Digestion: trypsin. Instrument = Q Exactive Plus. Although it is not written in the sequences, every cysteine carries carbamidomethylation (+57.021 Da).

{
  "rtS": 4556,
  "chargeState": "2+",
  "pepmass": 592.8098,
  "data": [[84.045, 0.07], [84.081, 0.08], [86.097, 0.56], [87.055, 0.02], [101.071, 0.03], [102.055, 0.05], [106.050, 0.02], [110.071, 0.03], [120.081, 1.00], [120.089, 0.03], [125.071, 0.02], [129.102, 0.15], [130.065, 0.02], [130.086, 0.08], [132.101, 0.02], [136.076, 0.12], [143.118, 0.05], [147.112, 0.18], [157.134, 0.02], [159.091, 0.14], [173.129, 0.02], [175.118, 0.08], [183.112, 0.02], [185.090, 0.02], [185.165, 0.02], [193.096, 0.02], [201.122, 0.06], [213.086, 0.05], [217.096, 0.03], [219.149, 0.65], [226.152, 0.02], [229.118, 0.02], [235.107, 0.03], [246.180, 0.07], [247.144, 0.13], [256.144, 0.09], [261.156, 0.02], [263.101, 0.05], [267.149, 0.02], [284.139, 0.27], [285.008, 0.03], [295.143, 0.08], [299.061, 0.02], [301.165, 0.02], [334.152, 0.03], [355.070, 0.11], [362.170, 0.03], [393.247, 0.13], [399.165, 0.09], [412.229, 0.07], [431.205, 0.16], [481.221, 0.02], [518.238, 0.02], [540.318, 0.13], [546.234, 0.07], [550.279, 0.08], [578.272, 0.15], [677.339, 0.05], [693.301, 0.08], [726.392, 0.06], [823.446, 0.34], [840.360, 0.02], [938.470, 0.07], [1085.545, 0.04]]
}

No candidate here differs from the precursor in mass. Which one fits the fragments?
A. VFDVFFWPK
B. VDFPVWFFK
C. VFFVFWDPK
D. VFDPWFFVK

Answer: D (VFDPWFFVK). b and y ions matched to peaks: 7 for A, 6 for B, 4 for C and 11 for D.

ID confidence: 99%
Explained peaks: 84.081 [K-17 immonium]; 120.081 [F immonium]; 129.102 [y1-18]; 130.086 [y1-17]; 147.112 [y1]; 159.091 [W immonium]; 185.090 [int DP-28]; 213.086 [int DP]; 219.149 [a2]; 235.107 [int FD-28]; 246.180 [y2]; 247.144 [b2]; 256.144 [int PW-28]; 263.101 [int FD]; 267.149 [int FF-28]; 284.139 [int PW]; 295.143 [int FF]; 334.152 [int WF]; 362.170 [b3]; 393.247 [y3]; 399.165 [int DPW]; 412.229 [y6^2+]; 431.205 [int PWF]; 481.221 [int WFF]; 540.318 [y4]; 546.234 [int FDPW]; 578.272 [int PWFF]; 677.339 [int PWFFV]; 726.392 [y5]; 823.446 [y6]; 938.470 [y7]; 1085.545 [y8]